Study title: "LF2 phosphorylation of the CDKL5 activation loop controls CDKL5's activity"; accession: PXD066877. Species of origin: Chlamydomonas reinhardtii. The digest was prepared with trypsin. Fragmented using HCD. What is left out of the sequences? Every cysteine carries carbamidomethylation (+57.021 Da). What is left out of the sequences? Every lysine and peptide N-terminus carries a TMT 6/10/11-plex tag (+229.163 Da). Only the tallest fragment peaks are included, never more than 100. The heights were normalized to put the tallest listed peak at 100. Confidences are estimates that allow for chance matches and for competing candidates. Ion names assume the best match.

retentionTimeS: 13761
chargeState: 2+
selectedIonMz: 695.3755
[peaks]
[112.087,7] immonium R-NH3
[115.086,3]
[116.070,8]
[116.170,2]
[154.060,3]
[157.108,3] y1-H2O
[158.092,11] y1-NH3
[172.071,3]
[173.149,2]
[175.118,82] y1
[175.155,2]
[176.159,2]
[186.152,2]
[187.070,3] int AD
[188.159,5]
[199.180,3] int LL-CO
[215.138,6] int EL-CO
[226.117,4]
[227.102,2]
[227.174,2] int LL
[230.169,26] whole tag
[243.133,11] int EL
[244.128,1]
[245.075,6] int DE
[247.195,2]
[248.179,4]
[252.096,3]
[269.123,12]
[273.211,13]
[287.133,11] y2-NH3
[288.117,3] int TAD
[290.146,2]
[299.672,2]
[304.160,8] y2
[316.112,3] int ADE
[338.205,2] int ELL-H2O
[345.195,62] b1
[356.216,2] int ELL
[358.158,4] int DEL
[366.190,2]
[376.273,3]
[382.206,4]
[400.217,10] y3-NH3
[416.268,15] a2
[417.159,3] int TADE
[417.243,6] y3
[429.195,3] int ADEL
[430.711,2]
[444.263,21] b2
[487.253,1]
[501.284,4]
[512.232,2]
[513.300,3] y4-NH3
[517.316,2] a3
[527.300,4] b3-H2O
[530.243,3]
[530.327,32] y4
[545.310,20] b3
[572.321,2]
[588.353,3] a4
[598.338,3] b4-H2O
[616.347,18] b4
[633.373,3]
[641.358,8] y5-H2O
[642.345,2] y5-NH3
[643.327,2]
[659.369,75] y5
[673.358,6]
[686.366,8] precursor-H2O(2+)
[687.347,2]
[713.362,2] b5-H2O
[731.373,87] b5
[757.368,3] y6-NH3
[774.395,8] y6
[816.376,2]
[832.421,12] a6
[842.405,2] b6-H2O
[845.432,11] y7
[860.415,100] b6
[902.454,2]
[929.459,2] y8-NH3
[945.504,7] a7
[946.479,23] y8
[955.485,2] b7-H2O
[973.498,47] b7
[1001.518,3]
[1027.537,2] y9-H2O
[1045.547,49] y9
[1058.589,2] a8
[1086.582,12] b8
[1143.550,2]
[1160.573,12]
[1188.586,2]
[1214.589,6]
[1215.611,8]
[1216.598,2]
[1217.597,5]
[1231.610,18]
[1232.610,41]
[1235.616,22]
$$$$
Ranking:
1) DVTADELLER | high
Modifications: only the fixed ones
Molecular formula: C56[13C]4H101N14[15N]O22
Calculated monoisotopic mass: 1388.7350 Da
Precursor error: +1.0 ppm
Backbone bonds with an ion: 9 of 9
Protein match: Uncharacterized protein (CHLRE_07g325751v5, A0A2K3DJH0)
Species: Chlamydomonas reinhardtii
Measured neutral mass: 1388.736 Da
Residues the ladder does not order: none